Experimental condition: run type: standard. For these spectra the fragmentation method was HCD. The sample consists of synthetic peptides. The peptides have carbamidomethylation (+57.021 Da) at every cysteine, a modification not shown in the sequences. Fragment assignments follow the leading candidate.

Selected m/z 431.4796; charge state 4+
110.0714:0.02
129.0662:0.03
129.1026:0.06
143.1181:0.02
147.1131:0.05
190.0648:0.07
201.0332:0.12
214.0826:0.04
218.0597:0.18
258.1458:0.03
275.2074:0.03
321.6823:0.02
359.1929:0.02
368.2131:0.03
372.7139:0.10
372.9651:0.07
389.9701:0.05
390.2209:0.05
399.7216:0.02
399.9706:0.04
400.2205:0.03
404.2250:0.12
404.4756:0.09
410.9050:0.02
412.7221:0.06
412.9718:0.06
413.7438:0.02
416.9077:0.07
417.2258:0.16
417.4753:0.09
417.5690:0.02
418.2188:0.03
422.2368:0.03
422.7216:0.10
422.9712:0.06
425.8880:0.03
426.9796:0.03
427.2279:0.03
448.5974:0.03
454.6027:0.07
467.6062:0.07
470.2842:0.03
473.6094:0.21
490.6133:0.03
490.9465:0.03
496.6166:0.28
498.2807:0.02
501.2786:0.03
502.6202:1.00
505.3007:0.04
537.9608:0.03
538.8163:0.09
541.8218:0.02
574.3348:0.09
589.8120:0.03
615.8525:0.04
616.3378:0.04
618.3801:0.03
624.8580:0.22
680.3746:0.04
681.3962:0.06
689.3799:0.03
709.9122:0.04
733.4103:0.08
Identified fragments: [(147.1131, "y1 +K"), (275.2074, "y2 +K"), (505.3007, "y4 +TE"), (321.6823, "y5^2 +H"), (413.7438, "y7^2 +AI"), (470.2842, "y8^2 +L"), (538.8163, "y9^2 +H"), (574.3348, "y10^2 +A"), (624.8580, "y11^2 +T"), (416.9077, "y11^3"), (681.3962, "y12^2 +L"), (454.6027, "y12^3"), (709.9122, "y13^2 +G"), (473.6094, "y13^3"), (502.6202, "y14^3 +S"), (417.2258, "y15^4 +C"), (218.0597, "b2 +GC"), (129.1026, "y1-H2O"), (615.8525, "y11-H2O^2"), (190.0648, "a2"), (426.9796, "prec-H2O^4"), (427.2279, "prec-NH3^4"), (258.1458, "internal-EK"), (359.1929, "internal-TEK"), (110.0714, "imm H"), (417.4753, "y15^4 iso1")]
Sequence: GCSGLTAHLAIHTEKK - 0.99
Modifications: only the fixed ones | Calculated mass: 1721.8883 Da | Precursor mass error: +0.6 ppm | Cleavages seen: 13 of 15 | Order not fixed by the main ion series: A10-I11, T13-E14